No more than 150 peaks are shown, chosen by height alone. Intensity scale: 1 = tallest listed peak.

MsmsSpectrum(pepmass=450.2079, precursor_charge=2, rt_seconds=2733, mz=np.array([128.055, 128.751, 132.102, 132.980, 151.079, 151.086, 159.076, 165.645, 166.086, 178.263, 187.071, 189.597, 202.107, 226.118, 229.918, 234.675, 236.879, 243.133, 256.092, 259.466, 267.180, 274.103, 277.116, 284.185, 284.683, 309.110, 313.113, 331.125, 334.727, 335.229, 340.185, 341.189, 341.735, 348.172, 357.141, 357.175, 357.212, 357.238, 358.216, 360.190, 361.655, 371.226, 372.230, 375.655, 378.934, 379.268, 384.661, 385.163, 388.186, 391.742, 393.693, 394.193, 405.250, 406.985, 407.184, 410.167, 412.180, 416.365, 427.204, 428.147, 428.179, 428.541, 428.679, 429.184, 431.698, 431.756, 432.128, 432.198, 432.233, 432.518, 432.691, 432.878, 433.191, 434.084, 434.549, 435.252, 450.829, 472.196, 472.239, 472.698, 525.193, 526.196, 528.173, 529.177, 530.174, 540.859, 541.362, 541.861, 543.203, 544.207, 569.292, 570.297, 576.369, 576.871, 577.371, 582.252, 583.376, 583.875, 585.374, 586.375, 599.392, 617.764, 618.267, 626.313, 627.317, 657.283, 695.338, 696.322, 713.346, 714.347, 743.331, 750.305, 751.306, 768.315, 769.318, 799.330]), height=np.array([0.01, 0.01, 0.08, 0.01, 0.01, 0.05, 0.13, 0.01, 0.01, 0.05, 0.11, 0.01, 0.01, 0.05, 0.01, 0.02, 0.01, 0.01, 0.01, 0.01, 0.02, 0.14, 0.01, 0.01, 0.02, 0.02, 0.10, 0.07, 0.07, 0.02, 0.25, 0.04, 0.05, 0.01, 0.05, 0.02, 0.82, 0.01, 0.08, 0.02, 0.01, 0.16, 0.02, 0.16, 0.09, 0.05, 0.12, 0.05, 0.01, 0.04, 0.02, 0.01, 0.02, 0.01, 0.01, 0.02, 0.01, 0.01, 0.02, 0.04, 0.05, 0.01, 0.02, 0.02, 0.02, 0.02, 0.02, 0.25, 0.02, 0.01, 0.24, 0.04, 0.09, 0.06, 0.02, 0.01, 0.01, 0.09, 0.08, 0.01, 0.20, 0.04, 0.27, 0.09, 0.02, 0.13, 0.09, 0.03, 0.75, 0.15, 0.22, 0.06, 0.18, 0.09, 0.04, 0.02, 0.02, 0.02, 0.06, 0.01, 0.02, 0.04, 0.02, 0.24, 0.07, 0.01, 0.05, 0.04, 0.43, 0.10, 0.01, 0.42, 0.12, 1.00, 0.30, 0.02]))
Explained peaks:
y1 +L	132.102
y3 +PQ	357.212
y4 +D	472.239
y5 +P	569.292
y6 +G	626.313
y7 +S	713.346
b2 +DA	187.071
b3 +S	274.103
b4 +G	331.125
b5 +P	428.179
b6 +D	543.203
b8 +PQ	768.315
y2-NH3	243.133
y3-NH3	340.185
y7-H2O	695.338
y7-NH3	696.322
b3-H2O	256.092
b4-H2O	313.113
b5-H2O	410.167
b6-H2O	525.193
b8-H2O	750.305
a2	159.076
int. PQ	226.118
int. SGPD	357.141
y3-NH3 iso1	341.189
y3 iso1	358.216
b5 iso1	429.184
b6-H2O iso1	526.196
b6 iso1	544.207
y5 iso1	570.297
y6 iso1	627.317
y7 iso1	714.347
b8-H2O iso1	751.306
b8 iso1	769.318
Top candidate: DASGPDPQL
Confidence: near certain, 99%
Modified residues: none
Molecular formula: C37H58N10O16
Calculated mass: 898.4032 Da
Error: -2.2 ppm
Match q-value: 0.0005
Source protein: WD repeat-containing protein 70 (WDR70, Q9NW82)
Precursor neutral mass: 898.401 Da
Residues the ladder does not order: D1-A2, P7-Q8

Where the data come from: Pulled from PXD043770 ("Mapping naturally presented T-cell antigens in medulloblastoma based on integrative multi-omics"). The sample comes from Homo sapiens. Experimental condition: material: brain tumor tissue; clinical group: medulloblastoma; extract: HLA class I immunoprecipitation (W6/32). Proteolytic digestion was not part of the sample preparation. MS instrument: Orbitrap Fusion Lumos | fragmentation: CID.